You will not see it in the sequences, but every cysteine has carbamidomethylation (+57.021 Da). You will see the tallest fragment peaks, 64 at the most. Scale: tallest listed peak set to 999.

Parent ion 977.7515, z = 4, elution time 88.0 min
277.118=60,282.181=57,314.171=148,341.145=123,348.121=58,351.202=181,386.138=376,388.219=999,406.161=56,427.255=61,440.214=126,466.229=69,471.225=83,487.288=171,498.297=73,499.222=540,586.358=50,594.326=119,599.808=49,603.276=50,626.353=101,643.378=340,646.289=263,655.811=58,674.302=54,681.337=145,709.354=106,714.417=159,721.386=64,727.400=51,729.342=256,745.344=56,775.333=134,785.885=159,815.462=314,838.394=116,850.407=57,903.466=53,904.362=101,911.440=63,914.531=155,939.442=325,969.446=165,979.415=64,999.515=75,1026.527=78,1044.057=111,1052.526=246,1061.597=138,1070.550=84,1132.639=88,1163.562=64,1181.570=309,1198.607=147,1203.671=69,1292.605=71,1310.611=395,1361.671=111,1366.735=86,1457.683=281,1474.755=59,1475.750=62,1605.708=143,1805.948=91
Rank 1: LEALAQTSGQAQYIMDTPALPNEVYAAFVTAGVVPGSK 99%
Elemental formula: C175H275N43O56S | Mass error: +1.4 ppm | Explained intensity: 50% | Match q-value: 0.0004 | Observed mass: 3906.977 Da | Residues whose order the peaks leave open: L1-A3, S8-Q10, M15-T17, P18-L20, P21-V24, P35-K38
Explained peaks:
y4: 388.22
y5: 487.29
y6: 586.36
y7: 643.38
y8: 714.42
y9: 815.46
y10: 914.53
y11: 1061.60
y12: 1132.64
y13: 1203.67
y14: 1366.74
y18: 1805.95
y18 2+: 903.47
y21 2+: 1044.06
b3: 314.17
b4: 427.26
b5: 498.30
b6: 626.35
b7: 727.40
b10: 999.52
b11: 1070.55
b12: 1198.61
b13: 1361.67
b14: 1474.76
b11-H2O: 1052.53
b12-NH3: 1181.57
PAL internal: 282.18
PNE internal: 341.15
MDT internal: 348.12
PNEV internal: 440.21
PNEVY internal: 603.28
b14 13C: 1475.75

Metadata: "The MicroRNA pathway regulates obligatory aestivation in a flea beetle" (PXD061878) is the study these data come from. The sample was prepared from Psylliodes chrysocephalus. The protease used was trypsin. Fragmentation: HCD; instrument: Q Exactive.